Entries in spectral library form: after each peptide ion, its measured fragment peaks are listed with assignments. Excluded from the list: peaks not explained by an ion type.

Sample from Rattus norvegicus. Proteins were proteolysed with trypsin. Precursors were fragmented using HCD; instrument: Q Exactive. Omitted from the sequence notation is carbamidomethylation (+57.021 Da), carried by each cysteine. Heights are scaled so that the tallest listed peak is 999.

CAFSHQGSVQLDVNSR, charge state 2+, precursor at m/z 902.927
175.120 211 y1
204.081 155 a2
225.098 160 internal-SH
232.075 284 b2
376.193 216 y3
379.145 200 b3
475.263 368 y4
590.287 182 y5
603.233 278 b5
731.290 237 b6
831.430 310 y7
1074.553 999 y10
1202.612 592 y11
1339.666 159 y12
1426.700 163 y13
Estimated probability: 99%

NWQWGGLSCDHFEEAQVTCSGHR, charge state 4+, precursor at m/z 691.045
159.092 779 imm(W)
175.119 329 y1
258.142 99 internal-GLS
273.135 889 a2
284.101 199 b2-NH3
301.128 464 b2
330.126 161 internal-EEA
369.194 93 y3
412.158 125 b3-NH3
429.187 357 b3
456.232 255 y4
458.185 94 internal-EEAQ
616.261 447 y5
717.308 999 y6
816.378 563 y7
944.422 182 y8
1015.455 103 y9
1144.489 74 b19-H2O^2
1273.535 114 y11
Estimated probability: 99%